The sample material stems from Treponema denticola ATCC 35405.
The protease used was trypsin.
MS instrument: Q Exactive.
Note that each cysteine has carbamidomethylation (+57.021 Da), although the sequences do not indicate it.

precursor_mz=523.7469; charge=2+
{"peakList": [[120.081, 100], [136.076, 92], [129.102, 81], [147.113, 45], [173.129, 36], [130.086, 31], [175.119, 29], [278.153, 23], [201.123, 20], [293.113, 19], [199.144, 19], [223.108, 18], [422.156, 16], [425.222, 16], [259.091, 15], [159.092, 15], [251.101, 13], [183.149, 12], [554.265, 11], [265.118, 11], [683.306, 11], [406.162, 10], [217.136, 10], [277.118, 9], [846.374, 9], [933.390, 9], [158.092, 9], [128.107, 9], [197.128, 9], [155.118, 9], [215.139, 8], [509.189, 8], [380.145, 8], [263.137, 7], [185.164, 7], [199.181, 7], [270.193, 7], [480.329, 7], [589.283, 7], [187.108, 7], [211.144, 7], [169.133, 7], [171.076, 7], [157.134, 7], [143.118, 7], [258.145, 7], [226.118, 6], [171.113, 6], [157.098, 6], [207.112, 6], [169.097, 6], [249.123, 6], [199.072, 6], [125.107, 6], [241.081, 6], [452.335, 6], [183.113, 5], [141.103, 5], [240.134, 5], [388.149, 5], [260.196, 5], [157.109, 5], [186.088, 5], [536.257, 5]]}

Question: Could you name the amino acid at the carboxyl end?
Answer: It is lysine (K).

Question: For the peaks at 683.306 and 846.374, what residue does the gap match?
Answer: The difference is 163.068, which corresponds to tyrosine (Y), residue mass 163.063.

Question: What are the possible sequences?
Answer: LSYEEFMK
Estimated probability: 0.99

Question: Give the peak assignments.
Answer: 147.113 is y1+ +K, 278.153 is y2+ +M, 425.222 is y3+ +F, 554.265 is y4+ +E, 683.306 is y5+ +E, 846.374 is y6+ +Y, 201.123 is b2+ +LS, 129.102 is y1-H2O+, 130.086 is y1-NH3+, 536.257 is y4-H2O+, 183.113 is b2-H2O+, 173.129 is a2+, 223.108 is SY-CO internal, 241.081 is EE-H2O internal, 249.123 is EF-CO internal, 251.101 is SY internal, 259.091 is EE internal, 265.118 is YE-CO internal, 277.118 is EF internal, 293.113 is YE internal, 380.145 is SYE internal, 388.149 is EEF-H2O internal, 406.162 is EEF internal, 422.156 is YEE internal, 509.189 is SYEE internal, 120.081 is imm. F, 136.076 is imm. Y

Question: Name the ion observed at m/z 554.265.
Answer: m/z 554.265, ion y4+, the last 4 residues (EFMK), charge 1+.

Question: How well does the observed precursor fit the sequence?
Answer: The deviation from the calculated m/z of 523.7468 is +0.2 ppm.

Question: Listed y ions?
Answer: y1, y2, y3, y4, y5 and y6.

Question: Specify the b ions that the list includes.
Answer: b2.